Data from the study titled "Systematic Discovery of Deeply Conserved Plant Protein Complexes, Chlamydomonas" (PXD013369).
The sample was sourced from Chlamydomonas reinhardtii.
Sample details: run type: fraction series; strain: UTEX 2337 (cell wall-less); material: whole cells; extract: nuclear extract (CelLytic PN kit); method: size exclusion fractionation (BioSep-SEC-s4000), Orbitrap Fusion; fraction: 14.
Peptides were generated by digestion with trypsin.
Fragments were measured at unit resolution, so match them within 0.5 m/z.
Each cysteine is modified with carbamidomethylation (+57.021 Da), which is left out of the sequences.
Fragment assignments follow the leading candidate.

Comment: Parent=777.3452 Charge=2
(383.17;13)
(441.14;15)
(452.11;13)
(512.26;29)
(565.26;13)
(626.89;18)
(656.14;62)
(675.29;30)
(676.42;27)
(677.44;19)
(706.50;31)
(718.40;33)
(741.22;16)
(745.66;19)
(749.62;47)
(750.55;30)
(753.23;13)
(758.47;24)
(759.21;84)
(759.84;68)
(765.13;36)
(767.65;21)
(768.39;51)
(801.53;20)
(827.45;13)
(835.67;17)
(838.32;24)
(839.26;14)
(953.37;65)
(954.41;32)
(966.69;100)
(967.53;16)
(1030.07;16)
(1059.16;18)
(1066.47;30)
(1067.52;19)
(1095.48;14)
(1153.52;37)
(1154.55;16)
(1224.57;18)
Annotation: 441.14 -> y3, 512.26 -> y4, 675.29 -> y5, 838.32 -> y6, 953.37 -> y7, 1066.47 -> y8, 1153.52 -> y9, 1224.57 -> y10, 383.17 -> b4-H2O, 1095.48 -> b10-H2O, 768.39 -> precursor-H2O++, 839.26 -> y6 iso1, 954.41 -> y7 iso1, 1067.52 -> y8 iso1, 1154.55 -> y9 iso1
Peptide: EAEASLDYYAM[Oxidation]FK (confidence 99%)
Modifications: oxidation on M11
Elemental formula: C70H100N14O24S
Calculated mass: 1552.6756 Da
Precursor mass error: +0.2 ppm
Cleavages seen: 8 of 12
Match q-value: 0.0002
Protein's organism: Chlamydomonas reinhardtii
Observed mass: 1552.676 Da
Residues the ladder does not order: E1-E3, M11-K13